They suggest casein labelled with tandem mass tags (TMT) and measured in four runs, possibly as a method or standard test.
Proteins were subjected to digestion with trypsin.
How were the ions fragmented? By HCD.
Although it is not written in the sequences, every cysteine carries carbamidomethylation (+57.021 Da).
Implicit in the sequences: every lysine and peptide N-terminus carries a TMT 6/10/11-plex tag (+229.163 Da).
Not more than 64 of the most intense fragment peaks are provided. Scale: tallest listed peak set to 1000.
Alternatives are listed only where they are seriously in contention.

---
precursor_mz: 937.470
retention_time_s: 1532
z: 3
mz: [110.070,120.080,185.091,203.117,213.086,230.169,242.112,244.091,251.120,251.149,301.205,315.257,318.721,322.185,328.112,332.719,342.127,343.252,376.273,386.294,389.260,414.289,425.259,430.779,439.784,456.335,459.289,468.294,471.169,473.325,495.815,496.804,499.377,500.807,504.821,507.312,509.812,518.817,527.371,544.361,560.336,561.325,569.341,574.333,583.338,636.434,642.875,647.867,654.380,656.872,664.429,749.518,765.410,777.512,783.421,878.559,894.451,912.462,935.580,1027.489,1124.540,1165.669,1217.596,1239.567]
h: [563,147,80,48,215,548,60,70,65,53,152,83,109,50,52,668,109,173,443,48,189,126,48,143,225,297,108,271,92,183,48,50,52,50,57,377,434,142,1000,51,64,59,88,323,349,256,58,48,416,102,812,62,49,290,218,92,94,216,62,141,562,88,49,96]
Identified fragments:
110.070: Imm-H
120.080: Imm-F
185.091: DP-CO internal
213.086: DP internal
230.169: intact tag
244.091: QD internal
251.149: HL internal
315.257: a1
322.185: LAH internal
328.112: DPD internal
332.719: b4²⁺
342.127: PDE internal
343.252: b1
376.273: y1
389.260: b5²⁺
430.779: b6-H2O²⁺
439.784: b6²⁺
456.335: b2
459.289: b7-H2O²⁺
468.294: b7²⁺
471.169: PDEE internal
499.377: a3
507.312: y2
509.812: b8-H2O²⁺
518.817: b8²⁺
527.371: b3
574.333: b9-H2O²⁺
583.338: b9²⁺
636.434: a4
647.867: b10-H2O²⁺
654.380: y3
656.872: b10²⁺
664.429: b4
749.518: a5
765.410: y4-H2O
777.512: b5
783.421: y4
878.559: b6
894.451: y5-H2O
912.462: y5
935.580: b7
1027.489: y6
1124.540: y7
1165.669: b9
1239.567: y8
Best match: ILAHLTGTEFMQDPDEEFMK
Chance of being right: 0.99
Theoretical neutral mass: 2809.4072 Da
Share of listed intensity explained: 88%
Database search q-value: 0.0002
Measured neutral mass: 2809.388 Da
Residues the ladder does not order: M11-Q12